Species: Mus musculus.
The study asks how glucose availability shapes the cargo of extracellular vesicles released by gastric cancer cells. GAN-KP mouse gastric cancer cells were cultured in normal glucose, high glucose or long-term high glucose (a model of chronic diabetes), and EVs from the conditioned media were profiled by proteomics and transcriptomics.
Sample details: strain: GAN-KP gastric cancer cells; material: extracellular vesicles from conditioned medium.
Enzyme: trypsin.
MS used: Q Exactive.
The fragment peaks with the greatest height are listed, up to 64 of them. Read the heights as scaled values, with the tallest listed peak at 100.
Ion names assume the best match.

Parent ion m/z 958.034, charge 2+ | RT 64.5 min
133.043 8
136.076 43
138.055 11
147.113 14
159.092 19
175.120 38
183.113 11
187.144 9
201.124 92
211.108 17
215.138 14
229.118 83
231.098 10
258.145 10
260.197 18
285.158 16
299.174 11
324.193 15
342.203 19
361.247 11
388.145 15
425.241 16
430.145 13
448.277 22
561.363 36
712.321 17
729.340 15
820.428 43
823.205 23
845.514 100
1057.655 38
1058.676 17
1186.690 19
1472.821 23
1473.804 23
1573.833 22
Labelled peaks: 147.113 = y(1) +K, 260.197 = y(2) +L, 361.247 = y(3) +T, 448.277 = y(4) +S, 561.363 = y(5) +L, 845.514 = y(8) +GQV, 1057.655 = y(10) +VI, 1186.690 = y(11) +E, 1472.821 = y(14) +GND, 1573.833 = y(15) +T, 229.118 = b(2) +EV, 342.203 = b(3) +L, 729.340 = b(7), 211.108 = b(2)-H2O, 324.193 = b(3)-H2O, 425.241 = b(4)-H2O, 712.321 = b(7)-NH3, 201.124 = a(2), 187.144 = internal LT-CO, 215.138 = internal LT, 285.158 = internal GQV, 299.174 = internal IGQ, 388.145 = internal TGND
Possible identities:
1. EVLTGNDEVIGQVLSTLK, strong
Elemental formula: C83H143N21O30; Monoisotopic mass: 1914.0310 Da; Matched intensity: 70%; Backbone bonds with an ion: 11 of 17; From protein: V-type proton ATPase subunit S1 (Atp6ap1, Q9R1Q9); Species: Mus musculus; Neutral mass: 1914.053 Da; Order not shown by the fragments: E1-V2, G5-D7, V9-I10, G11-V13